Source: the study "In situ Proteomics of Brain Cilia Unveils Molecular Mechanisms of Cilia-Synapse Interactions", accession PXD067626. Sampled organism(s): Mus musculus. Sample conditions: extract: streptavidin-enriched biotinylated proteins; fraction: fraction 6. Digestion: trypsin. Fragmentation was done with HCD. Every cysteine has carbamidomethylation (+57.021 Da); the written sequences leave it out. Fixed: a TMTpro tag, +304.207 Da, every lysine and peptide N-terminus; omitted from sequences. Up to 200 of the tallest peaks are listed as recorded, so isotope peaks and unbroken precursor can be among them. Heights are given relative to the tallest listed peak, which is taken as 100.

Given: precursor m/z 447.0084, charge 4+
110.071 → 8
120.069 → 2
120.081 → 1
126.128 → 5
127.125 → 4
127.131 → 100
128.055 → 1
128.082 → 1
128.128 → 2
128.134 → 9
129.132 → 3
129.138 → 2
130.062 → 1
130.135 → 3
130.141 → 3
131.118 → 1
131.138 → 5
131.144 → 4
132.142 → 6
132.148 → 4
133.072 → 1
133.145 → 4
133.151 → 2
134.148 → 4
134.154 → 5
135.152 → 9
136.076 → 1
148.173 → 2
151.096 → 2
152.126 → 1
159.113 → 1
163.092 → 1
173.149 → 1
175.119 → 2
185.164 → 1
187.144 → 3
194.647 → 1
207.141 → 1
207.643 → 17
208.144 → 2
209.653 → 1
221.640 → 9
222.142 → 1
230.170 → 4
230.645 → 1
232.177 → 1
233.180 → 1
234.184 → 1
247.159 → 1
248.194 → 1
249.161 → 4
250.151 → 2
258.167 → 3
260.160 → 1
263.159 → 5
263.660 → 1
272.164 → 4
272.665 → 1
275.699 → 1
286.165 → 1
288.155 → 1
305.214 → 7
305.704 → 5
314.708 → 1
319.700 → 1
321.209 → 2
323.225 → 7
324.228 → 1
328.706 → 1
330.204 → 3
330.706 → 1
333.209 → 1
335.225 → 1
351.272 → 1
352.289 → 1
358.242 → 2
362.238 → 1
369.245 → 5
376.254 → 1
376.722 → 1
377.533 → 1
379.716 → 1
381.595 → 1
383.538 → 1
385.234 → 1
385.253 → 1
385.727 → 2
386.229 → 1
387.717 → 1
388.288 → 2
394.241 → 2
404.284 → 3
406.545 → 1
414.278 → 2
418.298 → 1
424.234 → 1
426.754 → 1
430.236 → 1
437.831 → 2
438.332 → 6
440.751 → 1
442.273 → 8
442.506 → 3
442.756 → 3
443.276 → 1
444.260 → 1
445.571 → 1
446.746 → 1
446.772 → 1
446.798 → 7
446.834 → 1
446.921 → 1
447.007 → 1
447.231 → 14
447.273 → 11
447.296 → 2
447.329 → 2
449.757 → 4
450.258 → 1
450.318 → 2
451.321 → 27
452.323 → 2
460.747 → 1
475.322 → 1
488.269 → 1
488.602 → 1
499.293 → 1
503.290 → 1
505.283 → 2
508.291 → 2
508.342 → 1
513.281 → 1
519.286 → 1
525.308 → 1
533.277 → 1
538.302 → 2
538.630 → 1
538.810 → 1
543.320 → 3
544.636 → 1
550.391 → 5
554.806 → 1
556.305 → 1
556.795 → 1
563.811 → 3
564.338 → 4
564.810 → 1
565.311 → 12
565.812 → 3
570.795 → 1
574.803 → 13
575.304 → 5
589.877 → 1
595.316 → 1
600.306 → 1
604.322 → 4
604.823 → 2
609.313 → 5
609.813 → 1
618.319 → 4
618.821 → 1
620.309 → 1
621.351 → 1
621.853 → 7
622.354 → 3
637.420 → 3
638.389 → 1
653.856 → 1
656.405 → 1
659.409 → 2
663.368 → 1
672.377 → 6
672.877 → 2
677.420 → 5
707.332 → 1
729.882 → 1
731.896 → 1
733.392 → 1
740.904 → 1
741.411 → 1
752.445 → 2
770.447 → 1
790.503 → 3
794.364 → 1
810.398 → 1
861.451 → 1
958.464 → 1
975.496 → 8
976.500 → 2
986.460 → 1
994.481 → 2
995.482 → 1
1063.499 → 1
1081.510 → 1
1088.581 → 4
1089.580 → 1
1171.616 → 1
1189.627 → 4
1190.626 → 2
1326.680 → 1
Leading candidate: HTLNQIDSVK with a sodium ion in place of a proton (+21.982 Da); the site is not settled
Certainty: 90%
Other candidates: nothing close
From protein: Alpha-2-HS-glycoprotein (AHSG, P12763) | Protein positions: 58-67 | Protein's organism: Bos taurus
Peak assignments: imm H = 110.07 | tag reporter = 126.13 | tag reporter = 127.13 | tag reporter = 127.13 | tag reporter = 128.13 | tag reporter = 128.13 | tag reporter = 129.13 | tag reporter = 129.14 | tag reporter = 130.14 | tag reporter = 130.14 | tag reporter = 131.14 | tag reporter = 131.14 | tag reporter = 132.14 | tag reporter = 132.15 | tag reporter = 133.15 | tag reporter = 133.15 | tag reporter = 134.15 | tag reporter = 134.15 | tag reporter = 135.15 | b1(2+) = 221.64 | b1(2+) M+1 = 222.14 | b2-H2O(2+) = 263.16 | b2-H2O(2+) M+1 = 263.66 | b2(2+) = 272.16 | b2(2+) M+1 = 272.67 | y2(2+) = 275.70 | whole tag = 305.21 | b3-H2O(2+) = 319.70 | b3(2+) = 328.71 | b4-H2O(2+) = 376.72 | b4(2+) = 385.73 | b4(2+) M+1 = 386.23 | y4(2+) = 387.72 | a1 = 414.28 | b5-H2O(2+) = 440.75 | b1 = 442.27 | p-H2O(4+) = 442.51 | p-NH3(4+) = 442.76 | b1 M+1 = 443.28 | y5(2+) = 444.26 | p(4+) = 447.01 | b5(2+) = 449.76 | b5(2+) M+1 = 450.26 | y1 = 451.32 | y1 M+1 = 452.32 | y6(2+) = 508.29 | b2-H2O = 525.31 | b2 = 543.32 | y2 = 550.39 | y7-H2O(2+) = 556.31 | y7-NH3(2+) = 556.80 | y7(2+) = 565.31 | y7(2+) M+1 = 565.81 | b7(2+) = 574.80 | b7(2+) M+1 = 575.30 | b8-H2O(2+) = 609.31 | b8-H2O(2+) M+1 = 609.81 | b8(2+) = 618.32 | b8(2+) M+1 = 618.82 | y8(2+) = 621.85 | y8(2+) M+1 = 622.35 | y3 = 637.42 | b3-H2O = 638.39 | b3 = 656.41 | y9-H2O(2+) = 663.37 | y9(2+) = 672.38 | y9(2+) M+1 = 672.88 | b4 = 770.45